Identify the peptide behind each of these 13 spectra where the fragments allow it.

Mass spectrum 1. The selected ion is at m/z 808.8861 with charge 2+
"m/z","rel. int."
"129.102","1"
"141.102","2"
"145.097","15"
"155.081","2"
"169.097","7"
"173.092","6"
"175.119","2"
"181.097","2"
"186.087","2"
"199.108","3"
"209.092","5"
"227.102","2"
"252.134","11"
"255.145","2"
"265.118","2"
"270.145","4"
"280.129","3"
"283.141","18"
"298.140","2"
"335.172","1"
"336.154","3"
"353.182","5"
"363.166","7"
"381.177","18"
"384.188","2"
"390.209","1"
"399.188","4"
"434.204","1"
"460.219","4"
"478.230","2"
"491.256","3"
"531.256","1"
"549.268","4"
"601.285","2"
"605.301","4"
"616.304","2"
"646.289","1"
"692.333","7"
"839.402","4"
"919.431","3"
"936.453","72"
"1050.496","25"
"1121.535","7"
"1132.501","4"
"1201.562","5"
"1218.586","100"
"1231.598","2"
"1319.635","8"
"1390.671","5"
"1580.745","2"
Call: EPATPANPFSNTNTR
Match probability: 0.99
Chemical formula: C68H105N21O25
Backbone bonds with an ion: 12 of 14
Residues the ladder does not order: E1-P2, N13-T14
Ion assignments: internal-PA-CO = 141.102 | internal-AT-CO = 145.097 | internal-AT-H2O = 155.081 | internal-PA = 169.097 | internal-AT = 173.092 | y1 = 175.119 | internal-AN = 186.087 | a2 = 199.108 | b2-H2O = 209.092 | b2 = 227.102 | a3 = 270.145 | b3-H2O = 280.129 | internal-PAN = 283.141 | b3 = 298.140 | b4-H2O = 381.177 | internal-TPAN = 384.188 | y3 = 390.209 | b4 = 399.188 | y8-NH3(2+) = 460.219 | b5-H2O = 478.230 | y4 = 491.256 | b6-H2O = 549.268 | y11-NH3(2+) = 601.285 | y5 = 605.301 | y6 = 692.333 | y7 = 839.402 | y8-NH3 = 919.431 | y8 = 936.453 | y9 = 1050.496 | y10 = 1121.535 | y11-NH3 = 1201.562 | y11 = 1218.586 | y12 = 1319.635 | y13 = 1390.671

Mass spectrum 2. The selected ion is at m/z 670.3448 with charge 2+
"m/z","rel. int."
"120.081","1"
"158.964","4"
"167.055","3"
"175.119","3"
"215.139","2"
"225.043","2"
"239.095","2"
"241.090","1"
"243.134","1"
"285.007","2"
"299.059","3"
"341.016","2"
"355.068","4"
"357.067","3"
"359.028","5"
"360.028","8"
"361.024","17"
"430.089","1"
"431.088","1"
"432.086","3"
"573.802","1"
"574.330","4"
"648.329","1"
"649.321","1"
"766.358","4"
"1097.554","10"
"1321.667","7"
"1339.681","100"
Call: LESSIVDALTNR with a sodium ion in place of a proton (+21.982 Da) (unlocalised)
Match probability: 0.40
Ion assignments: y1 = 175.119 | a2 = 215.139 | b2 = 243.134 | y5 = 574.330 | b7 = 766.358 | y10 = 1097.554 | precursor = 1339.681

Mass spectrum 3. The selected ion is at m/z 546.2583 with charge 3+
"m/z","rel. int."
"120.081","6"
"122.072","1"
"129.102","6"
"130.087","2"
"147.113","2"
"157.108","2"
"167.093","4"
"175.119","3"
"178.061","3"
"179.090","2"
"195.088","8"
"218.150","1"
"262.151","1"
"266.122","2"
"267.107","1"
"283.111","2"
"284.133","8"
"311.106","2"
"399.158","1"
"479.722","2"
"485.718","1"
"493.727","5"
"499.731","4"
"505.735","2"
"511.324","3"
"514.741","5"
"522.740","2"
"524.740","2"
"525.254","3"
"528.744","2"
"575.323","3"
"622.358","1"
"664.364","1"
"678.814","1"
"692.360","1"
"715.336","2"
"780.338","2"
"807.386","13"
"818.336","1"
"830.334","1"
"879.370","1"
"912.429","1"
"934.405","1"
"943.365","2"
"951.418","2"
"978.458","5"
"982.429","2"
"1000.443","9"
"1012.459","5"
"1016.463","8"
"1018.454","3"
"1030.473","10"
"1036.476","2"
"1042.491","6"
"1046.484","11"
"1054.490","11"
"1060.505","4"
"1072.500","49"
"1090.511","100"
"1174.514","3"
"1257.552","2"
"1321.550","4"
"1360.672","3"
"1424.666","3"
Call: GHWDM[Dioxidation]FKQPM[Oxidation]LAK
Match probability: 0.25
Other possibilities: GHW[Dioxidation]DMFKQPM[Oxidation]LAK - 0.15
Ion assignments for the leading candidate: immonium F = 120.081 | y1-H2O = 129.102 | y1-NH3 = 130.087 | y1 = 147.113 | a2 = 167.093 | b2 = 195.088 | y2 = 218.150 | y5-CH4SO = 511.324 | y5 = 575.323 | y11-H2O = 1424.666

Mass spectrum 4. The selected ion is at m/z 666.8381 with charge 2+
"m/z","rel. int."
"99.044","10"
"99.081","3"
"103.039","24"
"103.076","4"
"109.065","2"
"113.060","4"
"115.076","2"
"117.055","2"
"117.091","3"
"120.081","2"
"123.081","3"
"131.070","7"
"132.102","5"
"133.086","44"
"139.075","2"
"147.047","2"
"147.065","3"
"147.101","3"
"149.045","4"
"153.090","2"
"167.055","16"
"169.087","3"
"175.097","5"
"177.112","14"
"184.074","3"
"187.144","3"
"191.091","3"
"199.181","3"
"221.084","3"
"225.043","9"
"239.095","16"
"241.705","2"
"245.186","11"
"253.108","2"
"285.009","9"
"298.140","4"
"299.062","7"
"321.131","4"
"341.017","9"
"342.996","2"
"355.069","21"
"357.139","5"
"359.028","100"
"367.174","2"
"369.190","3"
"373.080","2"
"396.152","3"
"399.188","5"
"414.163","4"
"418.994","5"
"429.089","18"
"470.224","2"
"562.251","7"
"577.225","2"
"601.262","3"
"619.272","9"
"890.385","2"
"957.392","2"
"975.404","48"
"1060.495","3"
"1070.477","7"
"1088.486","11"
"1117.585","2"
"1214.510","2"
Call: TPAEYGPGSDLLL
Match probability: 0.99
Chemical formula: C60H93N13O21
Backbone bonds with an ion: 6 of 12
Residues the ladder does not order: T1-E4, P7-D10
Ion assignments: y1 = 132.102 | y2 = 245.186 | internal-PAE = 298.140 | internal-PGSD = 357.139 | b4 = 399.188 | internal-PGSDL = 470.224 | b5 = 562.251 | b6-H2O = 601.262 | b6 = 619.272 | b10-H2O = 957.392 | b10 = 975.404 | a11 = 1060.495 | b11-H2O = 1070.477 | b11 = 1088.486

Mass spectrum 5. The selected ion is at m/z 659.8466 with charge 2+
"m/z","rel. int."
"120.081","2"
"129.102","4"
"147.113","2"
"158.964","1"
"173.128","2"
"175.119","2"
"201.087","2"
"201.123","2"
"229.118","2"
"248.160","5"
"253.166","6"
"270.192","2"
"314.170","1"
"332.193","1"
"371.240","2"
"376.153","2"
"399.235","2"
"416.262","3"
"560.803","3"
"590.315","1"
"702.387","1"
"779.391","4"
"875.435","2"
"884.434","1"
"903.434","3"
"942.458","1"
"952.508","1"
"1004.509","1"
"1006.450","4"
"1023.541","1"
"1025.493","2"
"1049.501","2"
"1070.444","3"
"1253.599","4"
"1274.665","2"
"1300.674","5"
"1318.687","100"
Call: LREW[Dioxidation]ANTLAGR
Match probability: 0.40
Ion assignments: y1 = 175.119 | b2-NH3 = 253.166 | b2 = 270.192 | a3 = 371.240 | b3 = 399.235 | y4 = 416.262 | y7 = 702.387 | a7 = 875.435 | b7 = 903.434 | y9 = 1049.501 | precursor = 1318.687

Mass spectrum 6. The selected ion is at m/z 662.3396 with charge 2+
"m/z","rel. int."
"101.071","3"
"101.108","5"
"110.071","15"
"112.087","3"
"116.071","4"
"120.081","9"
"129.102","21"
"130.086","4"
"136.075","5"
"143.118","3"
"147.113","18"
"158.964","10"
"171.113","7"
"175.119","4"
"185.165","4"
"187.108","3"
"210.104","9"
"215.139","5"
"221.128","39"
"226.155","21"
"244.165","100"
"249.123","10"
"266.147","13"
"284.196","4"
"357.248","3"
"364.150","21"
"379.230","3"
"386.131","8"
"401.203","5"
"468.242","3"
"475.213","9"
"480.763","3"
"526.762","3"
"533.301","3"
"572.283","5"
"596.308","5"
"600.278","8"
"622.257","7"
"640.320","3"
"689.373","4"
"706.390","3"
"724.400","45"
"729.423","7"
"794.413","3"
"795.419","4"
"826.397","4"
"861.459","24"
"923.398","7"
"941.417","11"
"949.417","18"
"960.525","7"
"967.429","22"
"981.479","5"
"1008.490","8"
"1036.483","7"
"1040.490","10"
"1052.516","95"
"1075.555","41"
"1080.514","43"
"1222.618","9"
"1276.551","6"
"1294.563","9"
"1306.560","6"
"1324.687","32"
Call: unidentified

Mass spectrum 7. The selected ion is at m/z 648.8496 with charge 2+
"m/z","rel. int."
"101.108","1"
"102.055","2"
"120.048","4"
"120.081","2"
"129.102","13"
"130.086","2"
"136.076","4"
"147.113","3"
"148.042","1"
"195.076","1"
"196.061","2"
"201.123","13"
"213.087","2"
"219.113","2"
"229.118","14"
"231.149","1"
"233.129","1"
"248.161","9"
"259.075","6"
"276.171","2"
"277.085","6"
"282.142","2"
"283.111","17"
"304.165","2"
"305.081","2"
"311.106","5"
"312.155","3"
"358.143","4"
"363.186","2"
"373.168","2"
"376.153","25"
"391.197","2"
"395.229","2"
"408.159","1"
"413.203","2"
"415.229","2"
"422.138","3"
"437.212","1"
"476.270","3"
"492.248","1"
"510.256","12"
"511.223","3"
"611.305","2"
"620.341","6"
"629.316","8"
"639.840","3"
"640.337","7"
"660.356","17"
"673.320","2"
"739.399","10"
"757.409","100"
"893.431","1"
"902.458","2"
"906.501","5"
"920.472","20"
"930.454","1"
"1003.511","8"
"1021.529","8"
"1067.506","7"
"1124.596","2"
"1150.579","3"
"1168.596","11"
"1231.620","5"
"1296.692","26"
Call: no confident match

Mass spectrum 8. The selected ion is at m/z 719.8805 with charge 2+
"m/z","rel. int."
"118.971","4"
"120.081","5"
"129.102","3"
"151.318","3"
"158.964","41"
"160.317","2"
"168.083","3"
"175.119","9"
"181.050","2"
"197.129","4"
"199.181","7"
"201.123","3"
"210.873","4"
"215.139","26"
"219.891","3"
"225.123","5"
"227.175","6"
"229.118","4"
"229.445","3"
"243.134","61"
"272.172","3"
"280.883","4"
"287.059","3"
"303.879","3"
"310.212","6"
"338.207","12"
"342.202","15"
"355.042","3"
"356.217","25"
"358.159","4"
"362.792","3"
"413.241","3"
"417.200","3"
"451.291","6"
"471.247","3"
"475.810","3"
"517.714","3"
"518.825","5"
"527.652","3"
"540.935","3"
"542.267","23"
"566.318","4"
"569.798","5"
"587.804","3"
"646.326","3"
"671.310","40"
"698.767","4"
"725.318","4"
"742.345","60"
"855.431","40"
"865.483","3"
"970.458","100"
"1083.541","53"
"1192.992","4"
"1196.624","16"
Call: no peptide assigned

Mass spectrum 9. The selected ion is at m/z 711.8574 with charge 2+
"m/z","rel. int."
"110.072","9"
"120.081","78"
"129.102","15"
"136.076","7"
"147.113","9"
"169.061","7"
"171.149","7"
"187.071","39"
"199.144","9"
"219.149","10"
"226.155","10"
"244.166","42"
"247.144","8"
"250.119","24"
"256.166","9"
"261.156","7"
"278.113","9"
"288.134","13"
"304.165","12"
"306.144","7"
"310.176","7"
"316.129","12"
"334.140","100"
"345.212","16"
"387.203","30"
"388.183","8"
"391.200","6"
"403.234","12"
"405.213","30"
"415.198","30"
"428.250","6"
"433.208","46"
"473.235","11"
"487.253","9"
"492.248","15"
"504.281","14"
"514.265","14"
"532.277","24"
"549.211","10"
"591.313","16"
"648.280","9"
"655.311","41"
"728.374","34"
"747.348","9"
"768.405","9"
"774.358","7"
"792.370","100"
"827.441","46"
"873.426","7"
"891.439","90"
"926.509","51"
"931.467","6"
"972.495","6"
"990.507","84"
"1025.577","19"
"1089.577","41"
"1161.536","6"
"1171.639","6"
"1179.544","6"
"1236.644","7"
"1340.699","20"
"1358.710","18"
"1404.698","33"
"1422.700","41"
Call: EGFVVVHYM[Oxidation]TPK
Match probability: 0.99
Chemical formula: C66H99N15O18S
Backbone bonds with an ion: 10 of 11
Residues the ladder does not order: E1-G2
Ion assignments: immonium H = 110.072 | immonium F = 120.081 | y1-H2O = 129.102 | immonium Y = 136.076 | y1 = 147.113 | b2-H2O = 169.061 | internal-VV-CO = 171.149 | b2 = 187.071 | internal-VV = 199.144 | internal-FV-CO = 219.149 | y2-H2O = 226.155 | y2 = 244.166 | internal-FV = 247.144 | internal-GFV = 304.165 | a3 = 306.144 | b3-H2O = 316.129 | b3 = 334.140 | y3 = 345.212 | internal-GFVV = 403.234 | a4 = 405.213 | b4-H2O = 415.198 | y4-CH4SO = 428.250 | b4 = 433.208 | y4 = 492.248 | a5 = 504.281 | b5-H2O = 514.265 | b5 = 532.277 | internal-HYM[Oxidation]T = 549.211 | y5-CH4SO = 591.313 | y5 = 655.311 | y6-CH4SO = 728.374 | b7 = 768.405 | y6-H2O = 774.358 | y6 = 792.370 | y7-CH4SO = 827.441 | y7-H2O = 873.426 | y7 = 891.439 | y8-CH4SO = 926.509 | b8 = 931.467 | y8-H2O = 972.495 | y8 = 990.507 | y9-CH4SO = 1025.577 | y9 = 1089.577 | b10-H2O = 1161.536 | b10 = 1179.544 | y10 = 1236.644 | precursor = 1422.700

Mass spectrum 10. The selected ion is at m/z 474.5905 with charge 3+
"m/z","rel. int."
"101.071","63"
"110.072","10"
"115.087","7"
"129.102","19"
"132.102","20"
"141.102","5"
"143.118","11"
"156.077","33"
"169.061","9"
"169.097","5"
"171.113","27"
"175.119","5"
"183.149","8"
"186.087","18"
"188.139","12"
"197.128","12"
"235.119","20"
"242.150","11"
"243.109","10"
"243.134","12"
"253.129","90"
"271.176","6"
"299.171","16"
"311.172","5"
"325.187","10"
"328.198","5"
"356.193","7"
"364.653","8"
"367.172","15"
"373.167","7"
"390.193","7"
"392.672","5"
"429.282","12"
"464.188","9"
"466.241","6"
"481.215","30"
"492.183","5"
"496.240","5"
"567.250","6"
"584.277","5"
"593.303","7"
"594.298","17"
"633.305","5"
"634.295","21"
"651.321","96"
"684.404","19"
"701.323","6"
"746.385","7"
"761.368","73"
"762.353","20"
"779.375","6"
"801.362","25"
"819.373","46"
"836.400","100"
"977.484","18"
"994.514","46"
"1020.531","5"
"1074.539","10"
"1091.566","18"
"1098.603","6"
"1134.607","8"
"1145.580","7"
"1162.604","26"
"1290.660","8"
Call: KEM[Oxidation]HKPINPAQL
Match probability: 0.65
Other possibilities: KEMHKP[Oxidation]INPAQL - 0.05
Ion assignments for the leading candidate: immonium Q = 101.071 | immonium H = 110.072 | y1 = 132.102 | y2-H2O = 242.150 | y2-NH3 = 243.134 | b8-NH3 = 977.484 | b8 = 994.514 | b9-NH3 = 1074.539 | b9 = 1091.566 | b10-CH4SO = 1098.603 | a10 = 1134.607 | b10-NH3 = 1145.580 | b10 = 1162.604 | b11 = 1290.660

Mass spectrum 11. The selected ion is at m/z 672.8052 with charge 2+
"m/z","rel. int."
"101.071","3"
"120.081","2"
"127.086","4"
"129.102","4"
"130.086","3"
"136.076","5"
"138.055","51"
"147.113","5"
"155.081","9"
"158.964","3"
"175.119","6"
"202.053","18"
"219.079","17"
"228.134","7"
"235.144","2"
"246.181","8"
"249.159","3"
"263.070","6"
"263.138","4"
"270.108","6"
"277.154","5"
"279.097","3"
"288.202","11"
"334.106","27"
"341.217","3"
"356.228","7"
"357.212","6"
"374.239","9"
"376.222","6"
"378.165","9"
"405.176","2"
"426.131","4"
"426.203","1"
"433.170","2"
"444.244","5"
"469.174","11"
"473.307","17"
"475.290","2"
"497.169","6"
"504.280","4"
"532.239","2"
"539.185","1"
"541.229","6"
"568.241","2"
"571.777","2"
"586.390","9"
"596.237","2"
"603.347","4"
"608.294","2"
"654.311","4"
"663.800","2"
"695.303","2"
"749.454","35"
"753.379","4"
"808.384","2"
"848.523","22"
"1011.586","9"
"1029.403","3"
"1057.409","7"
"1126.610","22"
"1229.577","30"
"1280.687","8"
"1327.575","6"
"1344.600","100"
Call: no reliable match

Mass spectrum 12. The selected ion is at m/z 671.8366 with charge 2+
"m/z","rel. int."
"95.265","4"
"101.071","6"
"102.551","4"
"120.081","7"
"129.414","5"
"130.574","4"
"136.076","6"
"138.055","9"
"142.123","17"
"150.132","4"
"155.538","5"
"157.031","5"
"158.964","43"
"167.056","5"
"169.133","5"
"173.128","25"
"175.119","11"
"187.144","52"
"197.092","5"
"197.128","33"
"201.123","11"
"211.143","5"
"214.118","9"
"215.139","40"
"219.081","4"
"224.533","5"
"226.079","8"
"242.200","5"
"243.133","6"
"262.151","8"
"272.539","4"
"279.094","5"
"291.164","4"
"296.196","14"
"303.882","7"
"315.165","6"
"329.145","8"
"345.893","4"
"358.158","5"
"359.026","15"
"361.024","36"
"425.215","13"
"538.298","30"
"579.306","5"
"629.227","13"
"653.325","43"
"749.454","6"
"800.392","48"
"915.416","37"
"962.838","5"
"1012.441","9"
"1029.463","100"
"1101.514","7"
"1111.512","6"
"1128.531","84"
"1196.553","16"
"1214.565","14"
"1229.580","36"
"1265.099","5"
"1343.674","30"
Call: ITVNDFDLYSR
Match probability: 0.99
Chemical formula: C60H91N15O20
Backbone bonds with an ion: 10 of 10
Residues the ladder does not order: none
Ion assignments: immonium F = 120.081 | immonium Y = 136.076 | internal-TV-CO = 173.128 | y1 = 175.119 | a2 = 187.144 | b2-H2O = 197.128 | internal-TV = 201.123 | internal-VN = 214.118 | b2 = 215.139 | y2 = 262.151 | b3-H2O = 296.196 | internal-TVN = 315.165 | internal-VND = 329.145 | y3 = 425.215 | y4 = 538.298 | y5 = 653.325 | y6 = 800.392 | y7 = 915.416 | y8-NH3 = 1012.441 | y8 = 1029.463 | y9-NH3 = 1111.512 | y9 = 1128.531 | y10 = 1229.580

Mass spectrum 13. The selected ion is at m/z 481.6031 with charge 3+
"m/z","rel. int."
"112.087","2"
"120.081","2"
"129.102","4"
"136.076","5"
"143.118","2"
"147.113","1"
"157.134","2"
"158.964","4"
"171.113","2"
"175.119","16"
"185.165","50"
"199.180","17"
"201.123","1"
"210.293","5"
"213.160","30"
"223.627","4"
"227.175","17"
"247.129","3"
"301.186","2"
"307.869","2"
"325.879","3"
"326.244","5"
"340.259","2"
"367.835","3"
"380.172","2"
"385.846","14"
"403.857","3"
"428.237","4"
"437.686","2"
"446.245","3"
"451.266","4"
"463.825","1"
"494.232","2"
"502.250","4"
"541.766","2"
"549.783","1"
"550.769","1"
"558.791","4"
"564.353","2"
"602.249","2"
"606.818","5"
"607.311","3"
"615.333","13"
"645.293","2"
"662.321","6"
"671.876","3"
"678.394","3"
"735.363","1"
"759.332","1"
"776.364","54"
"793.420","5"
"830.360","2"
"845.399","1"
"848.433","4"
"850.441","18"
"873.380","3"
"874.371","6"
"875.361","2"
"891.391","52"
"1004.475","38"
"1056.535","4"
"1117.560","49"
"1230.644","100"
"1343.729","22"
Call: VLLLIN[Deamidated]NTDRDR
Match probability: 0.98
Chemical formula: C61H107N19O21
Backbone bonds with an ion: 9 of 11
Residues the ladder does not order: T8-D9, R10-D11
Ion assignments: immonium R-NH3 = 112.087 | y1 = 175.119 | a2 = 185.165 | internal-LL-CO = 199.180 | b2 = 213.160 | y3(2+) = 223.627 | internal-LL = 227.175 | b3 = 326.244 | internal-LLL = 340.259 | y6-NH3(2+) = 380.172 | y3-H2O = 428.237 | y7-NH3(2+) = 437.686 | y3 = 446.245 | y8-NH3(2+) = 494.232 | y9-NH3(2+) = 550.769 | y10-H2O(2+) = 606.818 | y10-NH3(2+) = 607.311 | y5-NH3 = 645.293 | y5 = 662.321 | y6-NH3 = 759.332 | y6 = 776.364 | y7-H2O = 873.380 | y7-NH3 = 874.371 | y7 = 891.391 | y8 = 1004.475 | y9 = 1117.560 | y10 = 1230.644 | y11 = 1343.729

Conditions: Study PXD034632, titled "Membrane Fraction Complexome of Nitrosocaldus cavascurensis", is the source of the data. The sample under study is from Candidatus Nitrosocaldus cavascurensis. Digestion protease: trypsin. For these measurements the instrument was Q Exactive HF. Processing: isotope clusters collapsed and converted to charge 1; other peaks left as measured.